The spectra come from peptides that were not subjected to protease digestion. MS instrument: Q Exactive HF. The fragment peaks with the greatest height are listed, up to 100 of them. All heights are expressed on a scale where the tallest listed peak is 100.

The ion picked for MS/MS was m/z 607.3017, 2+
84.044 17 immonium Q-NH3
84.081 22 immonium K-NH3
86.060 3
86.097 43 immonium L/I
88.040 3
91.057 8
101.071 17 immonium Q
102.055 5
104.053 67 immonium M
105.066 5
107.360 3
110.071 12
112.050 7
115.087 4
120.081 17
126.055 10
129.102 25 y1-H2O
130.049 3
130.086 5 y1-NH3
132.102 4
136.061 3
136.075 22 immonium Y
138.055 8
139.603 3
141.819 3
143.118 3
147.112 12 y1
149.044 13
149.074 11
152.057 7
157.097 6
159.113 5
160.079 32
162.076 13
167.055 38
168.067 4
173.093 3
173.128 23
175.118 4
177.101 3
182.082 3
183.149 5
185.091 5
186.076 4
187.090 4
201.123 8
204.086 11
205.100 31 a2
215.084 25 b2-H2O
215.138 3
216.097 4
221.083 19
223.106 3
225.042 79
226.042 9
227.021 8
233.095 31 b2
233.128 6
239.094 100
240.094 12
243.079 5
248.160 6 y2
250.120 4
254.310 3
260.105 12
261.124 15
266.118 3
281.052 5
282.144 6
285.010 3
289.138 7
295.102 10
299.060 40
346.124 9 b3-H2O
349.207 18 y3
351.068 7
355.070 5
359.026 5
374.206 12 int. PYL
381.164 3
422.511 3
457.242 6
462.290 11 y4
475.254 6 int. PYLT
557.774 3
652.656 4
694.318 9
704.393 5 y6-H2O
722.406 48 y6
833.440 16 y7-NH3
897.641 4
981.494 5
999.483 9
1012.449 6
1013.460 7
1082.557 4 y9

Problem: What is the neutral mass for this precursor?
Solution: It comes to 1212.589 Da, via (m/z − 1.00728) × 2.

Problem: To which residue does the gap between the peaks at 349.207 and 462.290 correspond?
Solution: It works out to 113.083, which fits leucine or isoleucine (L/I) (residue mass 113.084).

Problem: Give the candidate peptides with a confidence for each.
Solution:
#1 MTMQPYLTTK | 99%

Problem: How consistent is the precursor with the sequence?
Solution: The theoretical m/z is 607.3014, which gives an error of +0.5 ppm.

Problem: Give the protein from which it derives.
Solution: Nipped-B-like protein (NIPBL, Q6KC79), residues 2025 to 2034.